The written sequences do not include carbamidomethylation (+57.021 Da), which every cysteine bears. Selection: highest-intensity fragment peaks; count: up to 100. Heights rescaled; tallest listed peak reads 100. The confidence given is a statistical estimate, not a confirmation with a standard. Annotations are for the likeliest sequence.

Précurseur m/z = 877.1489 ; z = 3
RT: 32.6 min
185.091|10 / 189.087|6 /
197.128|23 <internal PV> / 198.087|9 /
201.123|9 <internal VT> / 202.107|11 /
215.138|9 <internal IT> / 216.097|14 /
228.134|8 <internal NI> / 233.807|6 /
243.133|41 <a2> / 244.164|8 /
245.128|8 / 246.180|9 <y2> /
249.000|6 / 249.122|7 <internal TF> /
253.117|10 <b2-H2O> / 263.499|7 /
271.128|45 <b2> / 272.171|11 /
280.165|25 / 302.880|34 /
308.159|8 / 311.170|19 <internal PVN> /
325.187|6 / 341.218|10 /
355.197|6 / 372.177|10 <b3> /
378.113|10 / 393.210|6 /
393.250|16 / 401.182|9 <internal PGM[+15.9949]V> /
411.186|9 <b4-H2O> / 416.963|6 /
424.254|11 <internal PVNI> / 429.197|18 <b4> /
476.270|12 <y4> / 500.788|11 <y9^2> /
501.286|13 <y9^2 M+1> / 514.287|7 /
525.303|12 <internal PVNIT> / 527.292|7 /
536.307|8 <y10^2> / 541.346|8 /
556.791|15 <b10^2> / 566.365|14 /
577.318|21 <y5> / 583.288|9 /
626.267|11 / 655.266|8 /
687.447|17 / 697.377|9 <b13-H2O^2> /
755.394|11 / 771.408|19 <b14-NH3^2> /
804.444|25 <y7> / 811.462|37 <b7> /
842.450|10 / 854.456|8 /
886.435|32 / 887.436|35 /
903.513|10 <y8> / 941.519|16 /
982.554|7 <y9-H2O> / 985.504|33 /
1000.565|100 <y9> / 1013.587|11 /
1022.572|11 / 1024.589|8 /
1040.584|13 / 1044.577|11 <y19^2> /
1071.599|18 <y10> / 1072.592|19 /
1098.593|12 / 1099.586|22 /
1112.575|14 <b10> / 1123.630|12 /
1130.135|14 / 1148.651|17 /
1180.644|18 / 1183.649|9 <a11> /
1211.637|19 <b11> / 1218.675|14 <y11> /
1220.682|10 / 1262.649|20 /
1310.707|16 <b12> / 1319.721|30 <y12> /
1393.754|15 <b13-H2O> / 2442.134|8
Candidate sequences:
1. [+42.0106]-VETGILRPGM[+15.9949]VVTFAPVNITTEVK: 45%
2. [+42.0106]-VETGILRP[+15.9949]GMVVTFAPVNITTEVK: 40%

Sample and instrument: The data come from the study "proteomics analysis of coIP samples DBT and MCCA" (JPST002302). Organism of origin: Mus musculus. The sample: genotype: wild type; treatment: anti-MCCA antibody pull-down. Peptides were generated by digestion with trypsin. MS instrument: Q Exactive | fragmentation: HCD.